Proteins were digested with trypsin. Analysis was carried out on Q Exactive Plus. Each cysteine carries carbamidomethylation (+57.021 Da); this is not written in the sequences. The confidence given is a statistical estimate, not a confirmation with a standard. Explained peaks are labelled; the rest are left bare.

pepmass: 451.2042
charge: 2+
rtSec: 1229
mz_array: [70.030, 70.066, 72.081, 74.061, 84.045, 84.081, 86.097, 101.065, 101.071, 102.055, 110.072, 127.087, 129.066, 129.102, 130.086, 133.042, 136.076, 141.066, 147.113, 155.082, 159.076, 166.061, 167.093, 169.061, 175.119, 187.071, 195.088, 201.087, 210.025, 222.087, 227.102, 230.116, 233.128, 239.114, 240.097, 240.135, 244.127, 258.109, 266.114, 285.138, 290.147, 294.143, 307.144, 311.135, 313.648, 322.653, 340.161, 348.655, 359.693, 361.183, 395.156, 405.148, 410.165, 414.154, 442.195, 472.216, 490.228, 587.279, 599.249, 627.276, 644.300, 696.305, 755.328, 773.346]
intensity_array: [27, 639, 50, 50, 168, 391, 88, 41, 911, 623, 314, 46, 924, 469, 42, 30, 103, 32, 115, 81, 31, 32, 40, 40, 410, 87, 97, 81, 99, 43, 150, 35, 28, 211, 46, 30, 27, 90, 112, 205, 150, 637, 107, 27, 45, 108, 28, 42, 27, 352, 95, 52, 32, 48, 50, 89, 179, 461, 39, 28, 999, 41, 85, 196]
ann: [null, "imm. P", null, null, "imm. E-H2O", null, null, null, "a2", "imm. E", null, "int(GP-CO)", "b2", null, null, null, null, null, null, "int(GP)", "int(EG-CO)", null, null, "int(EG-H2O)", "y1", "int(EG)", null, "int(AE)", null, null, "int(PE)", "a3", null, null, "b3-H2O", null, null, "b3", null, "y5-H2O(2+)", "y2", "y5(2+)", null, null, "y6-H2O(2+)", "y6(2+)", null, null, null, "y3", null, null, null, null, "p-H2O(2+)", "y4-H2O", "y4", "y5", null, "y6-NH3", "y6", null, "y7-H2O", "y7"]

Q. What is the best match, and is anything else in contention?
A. {"GAEGPEADR": "near certain, 99%"}

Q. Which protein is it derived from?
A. Plakophilin-3 (Pkp3, Q9QY23), residues 32 to 40.

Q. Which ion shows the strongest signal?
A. m/z 644.300 corresponds to y6, i.e. the last 6 residues (GPEADR), charge 1+.

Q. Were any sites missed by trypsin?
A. None were missed.

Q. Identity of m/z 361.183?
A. The signal at m/z 361.183 is annotated y3: the last 3 residues (ADR), charge 1+.